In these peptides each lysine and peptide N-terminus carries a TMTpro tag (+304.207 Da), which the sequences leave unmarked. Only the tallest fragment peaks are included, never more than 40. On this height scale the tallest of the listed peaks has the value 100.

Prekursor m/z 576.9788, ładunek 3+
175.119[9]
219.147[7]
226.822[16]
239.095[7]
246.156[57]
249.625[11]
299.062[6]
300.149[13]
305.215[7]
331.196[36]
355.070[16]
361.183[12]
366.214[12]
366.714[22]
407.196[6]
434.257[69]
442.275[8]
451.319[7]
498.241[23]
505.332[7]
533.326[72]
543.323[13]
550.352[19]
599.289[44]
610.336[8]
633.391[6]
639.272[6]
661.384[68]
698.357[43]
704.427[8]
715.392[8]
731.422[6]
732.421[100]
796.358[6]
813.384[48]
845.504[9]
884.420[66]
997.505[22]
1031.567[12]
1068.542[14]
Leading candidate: EVQALADVTHDAR (almost certain)
Share of listed intensity explained: 80%
Neutral mass: 1727.915 Da
Order not fixed by the main ion series: none
Fragment assignments:
175.119[9] (y1)
219.147[7] (?)
226.822[16] (?)
239.095[7] (?)
246.156[57] (y2)
249.625[11] (y4++)
299.062[6] (?)
300.149[13] (y5++)
305.215[7] (intact tag)
331.196[36] (?)
355.070[16] (?)
361.183[12] (y3)
366.214[12] (?)
366.714[22] (?)
407.196[6] (y7++)
434.257[69] (b1)
442.275[8] (?)
451.319[7] (?)
498.241[23] (y4)
505.332[7] (a2)
533.326[72] (b2)
543.323[13] (?)
550.352[19] (?)
599.289[44] (y5)
610.336[8] (?)
633.391[6] (a3)
639.272[6] (?)
661.384[68] (b3)
698.357[43] (y6)
704.427[8] (a4)
715.392[8] (b4-NH3)
731.422[6] (?)
732.421[100] (b4)
796.358[6] (y7-NH3)
813.384[48] (y7)
845.504[9] (b5)
884.420[66] (y8)
997.505[22] (y9)
1031.567[12] (b7)
1068.542[14] (y10)

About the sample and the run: Digestion was done with trypsin. The spectra were recorded on Orbitrap Fusion Lumos.